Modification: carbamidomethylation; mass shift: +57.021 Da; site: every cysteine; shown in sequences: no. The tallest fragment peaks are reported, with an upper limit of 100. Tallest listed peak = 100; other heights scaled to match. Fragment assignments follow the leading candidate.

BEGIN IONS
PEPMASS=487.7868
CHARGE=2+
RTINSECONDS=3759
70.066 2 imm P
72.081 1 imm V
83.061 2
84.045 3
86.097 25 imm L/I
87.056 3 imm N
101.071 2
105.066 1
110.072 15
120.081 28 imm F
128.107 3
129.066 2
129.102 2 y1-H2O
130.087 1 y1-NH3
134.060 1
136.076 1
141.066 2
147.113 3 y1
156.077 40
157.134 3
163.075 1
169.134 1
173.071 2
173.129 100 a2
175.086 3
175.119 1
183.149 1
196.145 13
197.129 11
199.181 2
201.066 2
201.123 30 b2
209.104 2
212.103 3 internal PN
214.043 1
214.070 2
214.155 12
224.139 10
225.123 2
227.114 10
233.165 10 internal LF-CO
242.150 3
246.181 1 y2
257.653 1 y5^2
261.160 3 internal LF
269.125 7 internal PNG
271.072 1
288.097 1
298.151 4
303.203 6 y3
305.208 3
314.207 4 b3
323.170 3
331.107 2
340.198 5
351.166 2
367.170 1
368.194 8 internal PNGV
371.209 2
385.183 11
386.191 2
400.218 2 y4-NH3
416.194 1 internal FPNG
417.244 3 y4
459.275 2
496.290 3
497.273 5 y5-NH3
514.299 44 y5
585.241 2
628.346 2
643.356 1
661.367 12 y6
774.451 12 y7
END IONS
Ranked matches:
  SILFPNGVK (confidence 0.99)
Formula: C46H75N11O12 | Theoretical neutral mass: 973.5597 Da | Share of listed intensity explained: 62% | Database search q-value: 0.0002 | From protein: Interphotoreceptor matrix proteoglycan 2 (Impg2, Q80XH2) | Observed mass: 973.559 Da | Residues the ladder does not order: S1-I2

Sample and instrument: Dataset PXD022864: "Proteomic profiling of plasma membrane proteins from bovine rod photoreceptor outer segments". The study's record names Bos taurus and Mus musculus. Experimental condition: material: retina serial section; section number: 1. Cleaved with trypsin. Mass spectrometer Q Exactive HF, fragmentation HCD.